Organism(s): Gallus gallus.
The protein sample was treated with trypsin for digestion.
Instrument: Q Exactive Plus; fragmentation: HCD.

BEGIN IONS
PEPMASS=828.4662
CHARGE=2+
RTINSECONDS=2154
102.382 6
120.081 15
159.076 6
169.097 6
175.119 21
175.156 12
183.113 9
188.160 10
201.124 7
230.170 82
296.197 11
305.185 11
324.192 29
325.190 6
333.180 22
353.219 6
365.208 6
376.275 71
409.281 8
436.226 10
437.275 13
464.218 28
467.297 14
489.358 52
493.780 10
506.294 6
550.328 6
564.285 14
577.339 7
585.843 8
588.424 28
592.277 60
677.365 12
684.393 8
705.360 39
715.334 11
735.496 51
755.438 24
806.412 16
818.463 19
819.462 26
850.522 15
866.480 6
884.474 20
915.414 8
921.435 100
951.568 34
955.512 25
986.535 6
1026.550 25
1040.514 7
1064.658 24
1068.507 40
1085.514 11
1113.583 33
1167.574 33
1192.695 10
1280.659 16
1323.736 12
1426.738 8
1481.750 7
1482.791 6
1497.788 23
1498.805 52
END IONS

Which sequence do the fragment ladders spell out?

The precursor is at m/z 828.4662, its charge is 2+, and its neutral mass is 1654.918 Da.

The y-ion series, read from the C-terminus, with a start of 19.018 (water plus a proton):
y1 376.275: +357.257 = K(+229.16)
y2 489.358: +113.083 = L/I
y3 588.424: +99.066 = V
y4 735.496: +147.072 = F
y5 850.522: +115.026 = D
y6 951.568: +101.046 = T
y7 1064.658: +113.090 = L/I
Final y -> MH+: 591.27 = an open gap

b ladder, read from the N-terminal end, beginning with a proton (1.007):
b1 333.180: +332.173 = C with the terminal +229.16
b2 464.218: +131.038 = M
b3 592.277: +128.059 = Q
b4 705.360: +113.083 = L/I
b5 806.412: +101.052 = T
b6 921.435: +115.023 = D
b7 1068.507: +147.072 = F
b8 1167.574: +99.067 = V
b9 1280.659: +113.085 = L/I
Delta mass, final b ion to full peptide (MH+ minus water): 357.26 = K(+229.16)

For the matched peptide, [TMT6plex]-CMQLTDFVLK[TMT6plex], the calculated mass is 1654.919 Da. The mass differences alone cannot distinguish L from I.

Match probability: 99%
Peak assignments: [(376.275, "y1+"), (489.358, "y2+"), (588.424, "y3+"), (735.496, "y4+"), (850.522, "y5+"), (951.568, "y6+"), (1064.658, "y7+"), (1192.695, "y8+"), (1323.736, "y9+"), (333.180, "b1+"), (464.218, "b2+"), (592.277, "b3+"), (705.360, "b4+"), (806.412, "b5+"), (921.435, "b6+"), (1068.507, "b7+"), (1167.574, "b8+"), (1280.659, "b9+"), (305.185, "a1+"), (436.226, "a2+"), (564.285, "a3+"), (677.365, "a4+"), (1040.514, "a7+"), (819.462, "prec-H2O++"), (120.081, "imm(F)"), (230.170, "whole tag")]